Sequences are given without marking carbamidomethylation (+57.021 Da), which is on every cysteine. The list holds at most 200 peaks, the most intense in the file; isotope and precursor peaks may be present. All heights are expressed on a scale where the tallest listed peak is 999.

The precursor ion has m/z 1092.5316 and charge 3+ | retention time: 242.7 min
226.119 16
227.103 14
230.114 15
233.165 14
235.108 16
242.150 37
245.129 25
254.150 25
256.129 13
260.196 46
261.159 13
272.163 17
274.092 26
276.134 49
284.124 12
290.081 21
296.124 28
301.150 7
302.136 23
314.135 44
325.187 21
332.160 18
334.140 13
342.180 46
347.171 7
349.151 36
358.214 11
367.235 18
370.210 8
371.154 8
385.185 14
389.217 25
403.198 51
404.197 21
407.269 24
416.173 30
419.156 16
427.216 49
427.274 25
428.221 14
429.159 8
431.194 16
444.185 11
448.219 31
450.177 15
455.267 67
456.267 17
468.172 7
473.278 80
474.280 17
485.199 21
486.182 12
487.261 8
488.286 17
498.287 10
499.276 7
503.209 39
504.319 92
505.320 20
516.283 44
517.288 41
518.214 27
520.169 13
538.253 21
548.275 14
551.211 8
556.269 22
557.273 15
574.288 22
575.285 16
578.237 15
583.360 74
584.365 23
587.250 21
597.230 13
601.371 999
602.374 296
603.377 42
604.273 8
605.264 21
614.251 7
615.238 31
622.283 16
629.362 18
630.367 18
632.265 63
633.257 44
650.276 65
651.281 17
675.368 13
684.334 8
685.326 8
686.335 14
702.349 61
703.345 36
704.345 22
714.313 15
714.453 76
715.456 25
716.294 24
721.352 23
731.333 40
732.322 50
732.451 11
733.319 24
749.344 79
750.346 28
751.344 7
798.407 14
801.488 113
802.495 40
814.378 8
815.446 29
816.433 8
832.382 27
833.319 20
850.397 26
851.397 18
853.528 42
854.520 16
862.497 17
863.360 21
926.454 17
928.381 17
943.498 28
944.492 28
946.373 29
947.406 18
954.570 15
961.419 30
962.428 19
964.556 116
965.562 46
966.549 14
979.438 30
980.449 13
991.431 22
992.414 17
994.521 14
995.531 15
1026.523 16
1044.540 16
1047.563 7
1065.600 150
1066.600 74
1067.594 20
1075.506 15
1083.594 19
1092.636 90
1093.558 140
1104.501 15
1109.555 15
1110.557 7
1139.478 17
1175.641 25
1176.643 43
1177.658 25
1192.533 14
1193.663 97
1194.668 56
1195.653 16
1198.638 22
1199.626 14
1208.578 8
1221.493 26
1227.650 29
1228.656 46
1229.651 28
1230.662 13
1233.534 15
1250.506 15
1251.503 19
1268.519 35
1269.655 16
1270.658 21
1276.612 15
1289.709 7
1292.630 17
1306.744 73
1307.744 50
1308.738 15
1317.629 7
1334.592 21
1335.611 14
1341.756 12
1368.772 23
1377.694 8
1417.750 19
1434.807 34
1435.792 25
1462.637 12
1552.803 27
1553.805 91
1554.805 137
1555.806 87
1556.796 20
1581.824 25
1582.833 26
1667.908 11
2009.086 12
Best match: SDVNSFVTECEPSELFQLQTYSLPPFLK
Posterior probability: 99%
Alternatives: none
Mods: only the fixed ones
Elemental formula: C149H223N33O48S
Monoisotopic mass: 3274.5744 Da
Precursor mass error: -0.4 ppm
Matched intensity: 60%
Bonds covered: 20 of 27
Organism: Homo sapiens
Observed mass: 3274.573 Da
Residues the ladder does not order: S1-V3, P12-F16, L27-K28
Interpreted peaks:
| m/z | ion |
|---|---|
| 601.37 | y5 |
| 602.37 | y5 isotope |
| 1065.60 | y9 |
| 964.56 | y8 |
| 801.49 | y7 |
| 1193.66 | y10 |
| 504.32 | y4 |
| 749.34 | b7 |
| 714.45 | y6 |
| 1066.60 | y9 isotope |
| 1306.74 | y11 |
| 455.27 | int(LPPF) |
| 650.28 | b6 |
| 632.27 | b6-H2O |
| 702.35 | int(PSELFQ) |
| 1194.67 | y10 isotope |
| 732.32 | b7-NH3 |
| 1307.74 | y11 isotope |
| 427.22 | int(PSEL) |
| 276.13 | int(FQ) |
| 260.20 | y2 |
| 342.18 | int(PPF) |
| 965.56 | y8 isotope |
| 633.26 | b6-NH3 |
| 314.14 | int(EPS) |
| 1176.64 | y10-NH3 |
| 603.38 | y5 2nd isotope |
| 802.50 | y7 isotope |
| 731.33 | b7-H2O |
| 503.21 | b5 |
| 242.15 | int(QL) |
| 349.15 | int(NSF) |
| 1268.52 | b11 |
| 1434.81 | y12 |
| 448.22 | int(VNSF) |
| 961.42 | b9-H2O |
| 416.17 | b4 |
| 979.44 | b9 |
| 296.12 | int(EPS-H2O) |
| 750.35 | b7 isotope |
| 832.38 | b8-H2O |
| 850.40 | b8 |
| 389.22 | int(LFQ) |
| 1175.64 | y10-H2O |
| 715.46 | y6 isotope |
| 245.13 | int(PF) |
| 407.27 | y3 |
| 733.32 | b7-NH3 isotope |
| 302.14 | b3 |
| 721.35 | a7 |
| 574.29 | int(PSELF) |
| 290.08 | int(EC) |
| 485.20 | b5-H2O |
| 505.32 | y4 isotope |
| 962.43 | b9-H2O isotope |
| 1251.50 | b11-NH3 |
| 1417.75 | y12-NH3 |
| 851.40 | b8 isotope |
| 651.28 | b6 isotope |
| 1139.48 | b10 |
| 456.27 | int(LPPF) isotope |
| 235.11 | int(SF) |
| 622.28 | a6 |
| 230.11 | int(QT) |
| 1250.51 | b11-H2O |
| 995.53 | y17-H2O^2+ |
| 1308.74 | y11 2nd isotope |
| 233.17 | int(LF-CO) |
| 227.10 | int(EP) |
| 428.22 | int(PSEL) isotope |
| 980.45 | b9 isotope |
| 520.17 | int(TECE) |
| 261.16 | int(LF) |
| 284.12 | b3-H2O |
| 486.18 | b5-NH3 |
| 358.21 | int(PFL) |
| 370.21 | int(QLQ) |
| 1289.71 | y11-NH3 |
| 751.34 | b7 2nd isotope |
| 301.15 | int(VNS) |

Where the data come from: The sample was prepared from Homo sapiens. Experimental condition: material: cell line; strain: JHOS4. Enzymatic digestion was performed using trypsin. Which fragmentation method? HCD.